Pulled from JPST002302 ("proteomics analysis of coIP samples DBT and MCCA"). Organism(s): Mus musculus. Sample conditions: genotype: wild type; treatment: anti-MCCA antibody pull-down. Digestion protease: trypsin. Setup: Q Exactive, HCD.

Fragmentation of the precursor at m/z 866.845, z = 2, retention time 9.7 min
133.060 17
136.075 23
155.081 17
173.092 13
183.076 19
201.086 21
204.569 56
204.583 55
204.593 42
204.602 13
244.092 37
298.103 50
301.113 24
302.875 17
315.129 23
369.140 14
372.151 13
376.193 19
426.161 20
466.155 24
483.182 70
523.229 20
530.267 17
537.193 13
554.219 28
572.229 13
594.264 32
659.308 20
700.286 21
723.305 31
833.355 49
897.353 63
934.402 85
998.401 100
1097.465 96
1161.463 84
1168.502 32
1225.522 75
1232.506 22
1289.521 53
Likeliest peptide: EADQGAYTC(pam)EAM(ox)NSR (confidence 90%)
Modified residues: propionamide on C9 and oxidation on M12
Calculated monoisotopic mass: 1731.6828 Da
Bond coverage: 10 of 14
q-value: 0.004
Source protein: Basement membrane-specific heparan sulfate proteoglycan core protein (Hspg2, Q05793)
Position in protein: 471-485
Taxon: Mus musculus
Observed mass: 1731.675 Da
Order not fixed by the main ion series: E1-A2, D3-Q4, N13-R15
Peak labels:
133.060 17 ?
136.075 23 immonium Y
155.081 17 ?
173.092 13 a2
183.076 19 b2-H2O
201.086 21 b2
204.569 56 ?
204.583 55 ?
204.593 42 ?
204.602 13 ?
244.092 37 int DQ
298.103 50 b3-H2O
301.113 24 int DQG
302.875 17 ?
315.129 23 int ADQ
369.140 14 ?
372.151 13 int ADQG
376.193 19 y3
426.161 20 b4-H2O
466.155 24 ?
483.182 70 b5-H2O
523.229 20 y4
530.267 17 y5-CH4SO
537.193 13 ?
554.219 28 b6-H2O
572.229 13 b6
594.264 32 y5
659.308 20 y6-CH4SO
700.286 21 y12-H2O++
723.305 31 y6
833.355 49 y7-CH4SO
897.353 63 y7
934.402 85 y8-CH4SO
998.401 100 y8
1097.465 96 y9-CH4SO
1161.463 84 y9
1168.502 32 y10-CH4SO
1225.522 75 y11-CH4SO
1232.506 22 y10
1289.521 53 y11